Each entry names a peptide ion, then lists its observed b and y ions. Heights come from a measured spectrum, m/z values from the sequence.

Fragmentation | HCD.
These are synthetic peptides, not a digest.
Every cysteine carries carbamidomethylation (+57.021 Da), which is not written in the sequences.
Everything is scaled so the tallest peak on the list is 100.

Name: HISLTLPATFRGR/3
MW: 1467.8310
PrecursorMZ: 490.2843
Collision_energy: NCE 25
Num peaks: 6
251.150 20 b2
402.727 2 y7(2+)
509.793 5 y9(2+)
566.335 5 y10(2+)
609.851 100 y11(2+)
666.393 23 y12(2+)

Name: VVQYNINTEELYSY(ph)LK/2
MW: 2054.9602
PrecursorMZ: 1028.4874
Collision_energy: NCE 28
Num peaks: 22
147.113 5 y1
199.144 27 b2
260.197 11 y2
327.203 77 b3
490.266 14 b4
503.227 20 y3
590.259 50 y4
604.309 18 b5
717.393 20 b6
753.322 44 y5
865.390 3 y13(2+)
866.406 28 y6
929.419 3 y14(2+)
932.484 2 b8
995.449 17 y7
1124.491 16 y8
1190.569 3 b10
1225.539 39 y9
1339.582 100 y10
1452.666 41 y11
1566.709 42 y12
1729.772 38 y13

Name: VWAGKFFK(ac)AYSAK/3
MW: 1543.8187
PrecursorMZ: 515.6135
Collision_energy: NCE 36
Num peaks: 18
147.113 28 y1
218.150 21 y2
286.155 27 b2
305.182 37 y3
428.732 1 y7(2+)
468.245 36 y4
502.266 3 y8(2+)
539.282 49 y5
566.313 17 y9(2+)
594.824 25 y10(2+)
630.343 39 y11(2+)
709.388 44 y6
723.382 10 y12(2+)
856.456 75 y7
1003.525 100 y8
1131.620 5 y9
1188.641 13 y10
1259.678 5 y11

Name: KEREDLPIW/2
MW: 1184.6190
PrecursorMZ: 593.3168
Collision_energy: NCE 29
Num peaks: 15
205.097 28 y1
318.181 3 y2
329.661 1 b5(2+)
386.203 8 b6(2+)
415.234 13 y3
434.730 100 b7(2+)
491.272 69 b8(2+)
528.318 2 y4
658.315 16 b5
771.400 33 b6
772.388 8 y6
868.452 3 b7
928.489 2 y7
981.536 34 b8
1057.531 1 y8

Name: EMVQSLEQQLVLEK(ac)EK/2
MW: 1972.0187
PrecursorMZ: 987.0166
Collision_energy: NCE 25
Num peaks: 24
147.113 9 y1
261.090 40 b2
276.155 22 y2
360.159 22 b3
446.261 51 y3
488.217 20 b4
575.304 53 y4
688.388 100 y5
743.412 1 y12(2+)
787.456 52 y6
807.441 24 y13(2+)
817.376 16 b7
856.975 15 y14(2+)
900.540 40 y7
945.435 10 b8
1028.599 36 y8
1073.493 11 b9
1156.657 54 y9
1186.577 16 b10
1285.700 94 y10
1398.784 36 y11
1485.816 55 y12
1527.772 4 b13
1613.875 12 y13

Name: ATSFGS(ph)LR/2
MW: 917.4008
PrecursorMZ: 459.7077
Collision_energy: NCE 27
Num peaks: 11
173.092 70 b2
175.119 35 y1
288.203 25 y2
330.149 16 y5(2+)
373.665 15 y6(2+)
424.189 9 y7(2+)
455.201 6 y3
512.223 53 y4
659.291 55 y5
746.323 100 y6
847.371 5 y7

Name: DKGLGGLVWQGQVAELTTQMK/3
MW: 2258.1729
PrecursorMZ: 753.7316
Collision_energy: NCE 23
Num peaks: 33
147.113 12 y1
278.153 12 y2
414.235 6 b4
461.239 6 y8(2+)
463.758 6 b9(2+)
507.260 18 y4
527.788 12 b10(2+)
528.278 12 b6
556.298 6 b11(2+)
574.803 12 y10(2+)
608.307 35 y5
620.328 41 b12(2+)
641.362 18 b7
667.343 29 y12(2+)
669.862 47 b13(2+)
705.380 18 b14(2+)
721.391 35 y6
740.430 53 b8
760.382 35 y13(2+)
769.902 18 b15(2+)
826.444 18 b16(2+)
850.434 53 y7
921.471 100 y8
923.480 24 y17(2+)
926.509 18 b9
927.491 12 b18(2+)
1008.533 12 y19(2+)
1020.539 29 y9
1054.568 12 b10
1057.041 12 b20(2+)
1111.589 6 b11
1205.620 24 y11
1239.648 12 b12

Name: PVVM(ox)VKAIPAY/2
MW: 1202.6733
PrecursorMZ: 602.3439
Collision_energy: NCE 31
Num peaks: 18
182.081 16 y1
197.128 40 b2
253.118 9 y2
296.197 9 b3
350.171 100 y3
371.220 2 b7(2+)
427.762 5 b8(2+)
443.232 17 b4
476.288 5 b9(2+)
511.807 6 b10(2+)
542.301 18 b5
662.387 2 y6
670.396 8 b6
741.433 33 b7
854.517 48 b8
908.491 9 y8
1007.559 16 y9
1022.607 7 b10

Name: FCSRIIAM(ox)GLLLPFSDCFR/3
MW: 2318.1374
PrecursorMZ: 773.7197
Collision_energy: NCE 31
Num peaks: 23
175.119 3 y1
308.106 2 b2
464.703 26 y7(2+)
482.218 8 y3
498.244 5 b8(2+)
521.245 5 y8(2+)
526.754 32 b9(2+)
583.296 12 b10(2+)
597.245 2 y4
639.839 3 b11(2+)
664.324 2 b5
684.277 11 y5
777.408 5 b6
831.345 10 y6
848.445 5 b7
928.398 100 y7
995.480 2 b8
1041.482 15 y8
1052.502 14 b9
1154.566 8 y9
1165.586 13 b10
1278.670 9 b11
1391.754 5 b12

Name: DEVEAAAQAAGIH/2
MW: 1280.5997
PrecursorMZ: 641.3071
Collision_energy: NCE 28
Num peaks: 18
156.077 11 y1
245.077 100 b2
326.182 22 y3
344.145 41 b3
397.219 18 y4
468.257 19 y5
473.188 16 b4
519.272 9 y11(2+)
544.225 17 b5
596.315 20 y6
615.262 9 b6
667.352 52 y7
686.299 6 b7
738.389 69 y8
809.426 67 y9
885.395 4 b9
938.469 66 y10
1037.537 12 y11

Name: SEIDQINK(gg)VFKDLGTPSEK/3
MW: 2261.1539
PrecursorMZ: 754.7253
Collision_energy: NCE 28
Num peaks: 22
147.113 7 y1
217.082 73 b2
330.166 11 b3
445.193 7 b4
460.240 21 y4
487.761 7 y9(2+)
561.288 10 y5
573.251 8 b5
610.830 6 y11(2+)
618.309 19 y6
686.336 3 b6
731.393 13 y7
731.899 8 y12(2+)
788.920 41 y13(2+)
845.462 40 y14(2+)
901.968 5 b15(2+)
909.491 27 y15(2+)
967.005 100 y16(2+)
974.515 8 y9
1023.547 57 y17(2+)
1121.584 10 y10
1220.652 8 y11

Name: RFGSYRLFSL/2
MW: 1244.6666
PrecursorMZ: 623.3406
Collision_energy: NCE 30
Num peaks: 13
132.102 23 y1
219.134 92 y2
304.177 12 b2
366.202 13 y3
384.201 83 b6(2+)
440.743 33 b7(2+)
448.230 13 b4
514.277 33 b8(2+)
557.793 47 b9(2+)
611.294 16 b5
798.451 19 y6
942.504 49 y8
1089.573 100 y9

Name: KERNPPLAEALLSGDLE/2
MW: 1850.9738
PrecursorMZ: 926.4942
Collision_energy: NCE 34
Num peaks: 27
148.060 15 y1
258.145 3 b2
261.145 29 y2
376.171 1 y3
414.246 9 b3
433.193 10 y4
453.761 12 b8(2+)
518.283 33 b9(2+)
520.225 8 y5
528.289 31 b4
553.801 100 b10(2+)
610.343 65 b11(2+)
625.342 8 b5
633.309 9 y6
666.885 23 b12(2+)
710.401 13 b13(2+)
722.394 3 b6
738.912 3 b14(2+)
796.426 36 b15(2+)
835.478 15 b7
852.968 6 b16(2+)
906.516 13 b8
1035.558 20 b9
1106.595 23 b10
1219.679 23 b11
1324.699 3 y13
1332.763 11 b12